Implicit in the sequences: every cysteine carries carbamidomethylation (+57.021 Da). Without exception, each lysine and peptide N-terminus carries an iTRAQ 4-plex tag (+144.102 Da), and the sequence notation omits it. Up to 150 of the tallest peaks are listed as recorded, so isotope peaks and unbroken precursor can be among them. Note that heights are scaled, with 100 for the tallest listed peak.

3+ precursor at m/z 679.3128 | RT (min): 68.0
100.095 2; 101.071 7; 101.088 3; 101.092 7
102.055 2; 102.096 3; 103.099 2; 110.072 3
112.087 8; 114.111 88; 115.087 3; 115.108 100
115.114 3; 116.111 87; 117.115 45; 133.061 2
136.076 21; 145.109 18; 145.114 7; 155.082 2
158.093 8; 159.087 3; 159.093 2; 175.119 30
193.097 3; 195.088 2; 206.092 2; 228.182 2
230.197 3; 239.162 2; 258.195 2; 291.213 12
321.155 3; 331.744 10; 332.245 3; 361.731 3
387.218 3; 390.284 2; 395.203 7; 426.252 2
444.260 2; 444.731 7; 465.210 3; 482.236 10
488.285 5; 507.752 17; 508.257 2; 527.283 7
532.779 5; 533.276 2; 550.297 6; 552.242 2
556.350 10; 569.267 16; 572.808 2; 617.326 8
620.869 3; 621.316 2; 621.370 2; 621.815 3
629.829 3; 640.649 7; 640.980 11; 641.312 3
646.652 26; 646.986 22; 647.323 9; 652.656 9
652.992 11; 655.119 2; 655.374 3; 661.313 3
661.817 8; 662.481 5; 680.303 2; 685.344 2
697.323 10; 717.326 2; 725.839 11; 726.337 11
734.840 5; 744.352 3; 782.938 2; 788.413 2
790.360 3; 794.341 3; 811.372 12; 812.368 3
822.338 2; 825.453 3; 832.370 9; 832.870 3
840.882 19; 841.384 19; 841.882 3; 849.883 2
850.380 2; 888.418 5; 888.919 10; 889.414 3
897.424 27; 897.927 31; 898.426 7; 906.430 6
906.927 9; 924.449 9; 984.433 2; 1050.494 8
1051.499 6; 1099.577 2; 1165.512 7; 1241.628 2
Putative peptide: LTEERDGS[Phospho]LNQSSGYR (very high, 99%)
Modifications: phosphorylation on S8; Monoisotopic mass: 2034.9130 Da; Explained intensity: 69%; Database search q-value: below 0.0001; From protein: Tyrosine-protein kinase Fyn (Fyn, P39688); Protein positions: 14-29; Protein's organism: Mus musculus; Observed mass: 2034.917 Da
Peak annotations:
m/z 175.12: y1
m/z 395.20: y3
m/z 482.24: y4
m/z 569.27: y5
m/z 697.32: y6
m/z 811.37: y7
m/z 924.45: y8
m/z 258.20: b1
m/z 488.29: b3
m/z 617.33: b4
m/z 387.22: b5 2+
m/z 444.73: b6 2+
m/z 849.88: b14 2+
m/z 158.09: y1-NH3
m/z 321.16: y2-NH3
m/z 465.21: y4-NH3
m/z 552.24: y5-NH3
m/z 794.34: y7-NH3
m/z 1050.49: y10-H3PO4
m/z 1165.51: y11-H3PO4
m/z 661.31: y12-H3PO4 2+
m/z 725.84: y13-H3PO4 2+
m/z 790.36: y14-H3PO4 2+
m/z 507.75: b8-H3PO4 2+
m/z 1241.63: b10-H3PO4
m/z 621.32: b10-H3PO4 2+
m/z 685.34: b11-H3PO4 2+
m/z 840.88: b14-H2O 2+
m/z 230.20: a1
m/z 646.65: parent-H3PO4 3+
m/z 101.07: imm Q
m/z 102.06: imm E
m/z 112.09: imm R-NH3
m/z 136.08: imm Y
m/z 145.11: intact tag
m/z 114.11: reporter ion
m/z 115.11: reporter ion
m/z 115.11: reporter ion
m/z 116.11: reporter ion
m/z 117.12: reporter ion
m/z 508.26: b8-H3PO4 2+ 13C
m/z 621.82: b10-H3PO4 2+ 13C
m/z 646.99: parent-H3PO4 3+ 13C
m/z 647.32: parent-H3PO4 3+ 13C2
m/z 726.34: y13-H3PO4 2+ 13C
m/z 812.37: y7 13C
m/z 841.38: b14-H2O 2+ 13C
m/z 841.88: b14-H2O 2+ 13C2
m/z 850.38: b14 2+ 13C
m/z 1051.50: y10-H3PO4 13C

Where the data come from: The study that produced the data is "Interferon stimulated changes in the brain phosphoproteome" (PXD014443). Origin (species): Mus musculus. Sample details: material: primary astrocytes; extract: singly phosphorylated peptides; fraction: 2. Digestion of the proteins employed trypsin. Analysis was carried out on Q Exactive.